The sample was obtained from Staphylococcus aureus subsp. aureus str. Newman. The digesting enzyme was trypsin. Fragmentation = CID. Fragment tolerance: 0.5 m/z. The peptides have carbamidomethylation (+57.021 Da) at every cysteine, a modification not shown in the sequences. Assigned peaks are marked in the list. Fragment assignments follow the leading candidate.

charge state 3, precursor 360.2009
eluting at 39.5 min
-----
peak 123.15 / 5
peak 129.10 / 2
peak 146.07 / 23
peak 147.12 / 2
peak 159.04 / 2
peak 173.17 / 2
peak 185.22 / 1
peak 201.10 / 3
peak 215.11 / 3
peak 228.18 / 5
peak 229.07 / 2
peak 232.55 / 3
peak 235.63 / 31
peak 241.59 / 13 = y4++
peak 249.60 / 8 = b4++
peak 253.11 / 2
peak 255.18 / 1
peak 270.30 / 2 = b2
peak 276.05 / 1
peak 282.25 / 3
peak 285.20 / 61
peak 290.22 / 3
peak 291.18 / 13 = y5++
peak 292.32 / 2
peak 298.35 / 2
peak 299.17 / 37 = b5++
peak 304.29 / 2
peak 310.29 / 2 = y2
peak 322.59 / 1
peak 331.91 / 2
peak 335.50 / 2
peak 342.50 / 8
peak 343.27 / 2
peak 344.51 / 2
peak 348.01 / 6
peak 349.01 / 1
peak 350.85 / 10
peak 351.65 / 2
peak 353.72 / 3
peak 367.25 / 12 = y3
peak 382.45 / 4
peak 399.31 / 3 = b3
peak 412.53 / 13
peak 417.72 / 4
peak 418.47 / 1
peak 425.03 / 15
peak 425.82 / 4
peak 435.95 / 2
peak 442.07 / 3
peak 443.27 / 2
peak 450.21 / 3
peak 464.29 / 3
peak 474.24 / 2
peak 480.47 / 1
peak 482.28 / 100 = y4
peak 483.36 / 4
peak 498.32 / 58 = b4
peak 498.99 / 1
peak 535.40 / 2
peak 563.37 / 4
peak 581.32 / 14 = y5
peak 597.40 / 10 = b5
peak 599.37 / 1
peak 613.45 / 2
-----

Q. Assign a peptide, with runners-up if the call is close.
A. IREVVDGYK
Est. probability: 0.99

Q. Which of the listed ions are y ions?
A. y2, y3, y4 and y5.

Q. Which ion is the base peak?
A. It is y4 at m/z 482.28: the last 4 residues (DGYK), charge 1+.

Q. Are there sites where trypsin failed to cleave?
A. The missed-cleavage count is 1, with no cut after R2.

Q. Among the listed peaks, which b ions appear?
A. b2, b3, b4 and b5.